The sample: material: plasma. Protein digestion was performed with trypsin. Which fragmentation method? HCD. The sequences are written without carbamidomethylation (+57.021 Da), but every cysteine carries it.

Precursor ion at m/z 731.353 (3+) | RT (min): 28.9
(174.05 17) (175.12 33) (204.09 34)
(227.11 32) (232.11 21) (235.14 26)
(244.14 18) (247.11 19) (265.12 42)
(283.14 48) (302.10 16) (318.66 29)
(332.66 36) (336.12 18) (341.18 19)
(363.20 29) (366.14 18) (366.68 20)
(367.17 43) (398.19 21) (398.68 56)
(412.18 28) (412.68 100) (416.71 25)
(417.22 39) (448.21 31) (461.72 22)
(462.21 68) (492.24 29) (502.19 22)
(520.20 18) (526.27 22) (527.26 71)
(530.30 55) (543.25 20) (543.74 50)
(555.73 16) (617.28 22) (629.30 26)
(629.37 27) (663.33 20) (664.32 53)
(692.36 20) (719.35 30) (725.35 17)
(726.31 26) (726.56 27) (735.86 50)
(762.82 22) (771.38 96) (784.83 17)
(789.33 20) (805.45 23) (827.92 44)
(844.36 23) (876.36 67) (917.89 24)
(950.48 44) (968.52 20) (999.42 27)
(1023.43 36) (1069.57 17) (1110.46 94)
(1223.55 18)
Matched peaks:
175.12	y1+ +R
363.20	y3+ +ST
805.45	y7+
968.52	y8+ +Y
1069.57	y9+ +T
735.86	y13++
771.38	y14++ +A
827.92	y15++ +I
950.48	y18++ +SGT
520.20	b5-H2O+
265.12	a2+
725.35	prec-H2O+++
Likeliest peptide: EYSGTIASEANTYLNSKSTR
Confidence: 0.99
Molecular formula: C92H146N26O36; Calculated mass: 2191.0393 Da; Explained intensity: 20%; Cleavages seen: 9 of 19; Stretches of unproven order: E1-Y2, S3-T5, S8-N11, L14-K17, S18-T19
Another precursor seems to contribute: SRPANHCVYFYGDEISFSCHETSR [z=4] - b2+ 244.14, y4+ 492.24, b5+ 526.27, y5+ 629.30, b6+ 663.33, y6+ 789.33, y7+ 876.36, y8+ 1023.43, y9+ 1110.46, y10+ 1223.55